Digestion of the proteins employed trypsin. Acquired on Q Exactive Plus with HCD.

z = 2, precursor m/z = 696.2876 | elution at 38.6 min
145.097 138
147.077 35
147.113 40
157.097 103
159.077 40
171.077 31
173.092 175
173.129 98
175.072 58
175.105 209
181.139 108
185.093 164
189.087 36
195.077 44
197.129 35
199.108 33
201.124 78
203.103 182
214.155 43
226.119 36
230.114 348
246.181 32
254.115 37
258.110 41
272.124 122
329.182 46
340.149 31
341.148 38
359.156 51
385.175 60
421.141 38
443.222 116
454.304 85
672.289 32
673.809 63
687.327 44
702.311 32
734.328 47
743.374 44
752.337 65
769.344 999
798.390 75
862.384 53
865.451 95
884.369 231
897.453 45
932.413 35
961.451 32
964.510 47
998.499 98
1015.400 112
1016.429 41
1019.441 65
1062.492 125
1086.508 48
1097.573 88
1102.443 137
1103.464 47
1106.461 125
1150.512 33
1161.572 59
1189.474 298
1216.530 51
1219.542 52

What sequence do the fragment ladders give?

Neutral mass 1390.561 Da (precursor m/z 696.2876, 2+).

The y ladder begins at 19.018 (water plus a proton) and is read from the C-terminus:
y1 181.139: +162.121 = R(+6.02)
y3 443.222: +262.083 = a gap that could be D + F, or M + M
y5 672.289: +229.067 = a gap that could be D + N
y6 769.344: +97.055 = P
y7 884.369: +115.025 = D
y9 1102.443: +218.074 = a gap that could be A + M(+15.99), or M + S
y10 1189.474: +87.031 = S
Remainder from the last y ion to MH+: 202.09 = a gap that could be A + M, or C + V, or T + T

What the steps support is (202.09 Da)S(218.074 Da)DP(229.067 Da)(262.083 Da)R[+6.0201]; they leave the rest open.

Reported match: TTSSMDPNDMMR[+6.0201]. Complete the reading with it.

- TT: calculated 202.095, observed 202.09
- SM: calculated 218.073, observed 218.074
- ND: calculated 229.070, observed 229.067
- MM: calculated 262.081, observed 262.083
Its calculated mass is 1390.562 Da, and the precursor gives 1390.561.

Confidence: near certain, 99%
Fragment ions: 769.34 (y6); 1189.47 (y10); 884.37 (y7); 175.11 (a2); 203.10 (b2); 185.09 (b2-H2O); 1102.44 (y9); 272.12 (b3-H2O); 443.22 (y3); 181.14 (y1); 385.18 (y6(2+)); 175.07 (SS internal); 359.16 (b4-H2O); 421.14 (SSMD internal); 189.09 (TS internal); 147.08 (SS-CO internal); 672.29 (y5); 171.08 (TS-H2O internal)